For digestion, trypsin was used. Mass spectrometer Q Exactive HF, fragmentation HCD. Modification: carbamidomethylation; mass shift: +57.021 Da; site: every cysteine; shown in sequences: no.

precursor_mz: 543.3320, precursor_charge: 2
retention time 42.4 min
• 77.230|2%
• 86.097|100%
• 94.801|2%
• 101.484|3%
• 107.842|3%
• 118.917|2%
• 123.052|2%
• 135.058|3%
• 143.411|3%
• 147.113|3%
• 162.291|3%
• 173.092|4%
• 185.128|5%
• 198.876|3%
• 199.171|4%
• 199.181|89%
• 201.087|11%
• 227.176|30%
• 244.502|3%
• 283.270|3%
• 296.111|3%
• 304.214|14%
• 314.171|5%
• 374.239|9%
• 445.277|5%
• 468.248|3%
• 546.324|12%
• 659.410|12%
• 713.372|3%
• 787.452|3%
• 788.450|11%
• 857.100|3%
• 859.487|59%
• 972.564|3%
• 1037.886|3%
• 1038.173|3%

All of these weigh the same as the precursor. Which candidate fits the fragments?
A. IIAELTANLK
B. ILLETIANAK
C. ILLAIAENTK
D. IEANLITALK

The peptide is IIAELTANLK (A). Matched b and y fragment ions: 9 for A, 4 for B, 4 for C and 3 for D.

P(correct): 99%
Annotated peaks: 86.097 imm L/I, 147.113 y1, 173.092 internal TA, 185.128 internal IA, 199.181 a2, 201.087 internal AE, 227.176 b2, 314.171 internal IAE, 374.239 y3, 445.277 y4, 546.324 y5, 659.410 y6, 788.450 y7, 859.487 y8, 972.564 y9